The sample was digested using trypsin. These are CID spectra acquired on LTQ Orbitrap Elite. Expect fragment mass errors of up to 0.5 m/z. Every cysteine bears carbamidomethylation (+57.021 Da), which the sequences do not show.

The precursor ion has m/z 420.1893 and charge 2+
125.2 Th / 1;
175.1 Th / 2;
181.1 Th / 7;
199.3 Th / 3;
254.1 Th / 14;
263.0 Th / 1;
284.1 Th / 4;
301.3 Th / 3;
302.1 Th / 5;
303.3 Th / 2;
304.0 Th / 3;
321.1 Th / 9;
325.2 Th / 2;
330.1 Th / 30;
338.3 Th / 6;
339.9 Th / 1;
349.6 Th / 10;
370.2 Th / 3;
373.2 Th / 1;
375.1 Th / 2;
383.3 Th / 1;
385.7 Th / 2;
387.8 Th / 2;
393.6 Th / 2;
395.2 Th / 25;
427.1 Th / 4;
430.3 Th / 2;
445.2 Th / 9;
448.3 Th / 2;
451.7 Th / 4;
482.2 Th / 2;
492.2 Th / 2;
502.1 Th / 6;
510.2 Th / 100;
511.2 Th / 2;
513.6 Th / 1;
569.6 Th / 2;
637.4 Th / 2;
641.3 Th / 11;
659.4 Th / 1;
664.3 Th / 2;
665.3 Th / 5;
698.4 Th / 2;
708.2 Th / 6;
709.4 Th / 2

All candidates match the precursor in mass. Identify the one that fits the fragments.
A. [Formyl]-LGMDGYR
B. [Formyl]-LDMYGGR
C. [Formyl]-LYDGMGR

A - [Formyl]-LGMDGYR. Ion matches (b and y): 13 for A, 5 for B and 4 for C.

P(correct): 90%
Interpreted peaks: 175.1 (y1), 181.1 (b2-H2O), 302.1 (a3), 321.1 (y2-NH3 or y5^2), 330.1 (b3), 338.3 (y2), 349.6 (y6^2), 395.2 (y3), 427.1 (b4-H2O), 445.2 (b4), 502.1 (b5), 510.2 (y4), 511.2 (y4 isotope), 641.3 (y5), 665.3 (b6)